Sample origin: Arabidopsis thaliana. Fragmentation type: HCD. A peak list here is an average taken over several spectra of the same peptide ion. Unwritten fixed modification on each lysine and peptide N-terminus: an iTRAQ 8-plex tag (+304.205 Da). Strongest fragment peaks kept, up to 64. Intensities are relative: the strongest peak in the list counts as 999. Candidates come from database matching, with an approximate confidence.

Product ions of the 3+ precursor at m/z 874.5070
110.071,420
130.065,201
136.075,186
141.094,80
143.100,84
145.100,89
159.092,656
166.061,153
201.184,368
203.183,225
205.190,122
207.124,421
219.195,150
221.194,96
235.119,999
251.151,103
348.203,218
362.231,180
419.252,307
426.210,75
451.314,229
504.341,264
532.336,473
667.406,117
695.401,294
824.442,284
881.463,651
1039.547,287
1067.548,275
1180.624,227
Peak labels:
- y1, 451.31
- b1, 362.23
- b2, 419.25
- b3, 532.34
- b4, 695.40
- b5, 824.44
- b6, 881.46
- b7, 1067.55
- b8, 1180.62
- a3, 504.34
- a4, 667.41
- a7, 1039.55
- int PH-CO, 207.12
- int PH, 235.12
- int HL, 251.15
- int LPH, 348.20
- immonium H, 110.07
- immonium Y, 136.08
- immonium W, 159.09
Leading candidate: GGLYEGWLPHLFVGNLLK, 99%
Mods: only the fixed ones
Share of listed intensity explained: 80%
Bonds covered: 9 of 17
From protein: Glycerate dehydrogenase HPR, peroxisomal (HPR, Q9C9W5)
Order not shown by the fragments: P9-L17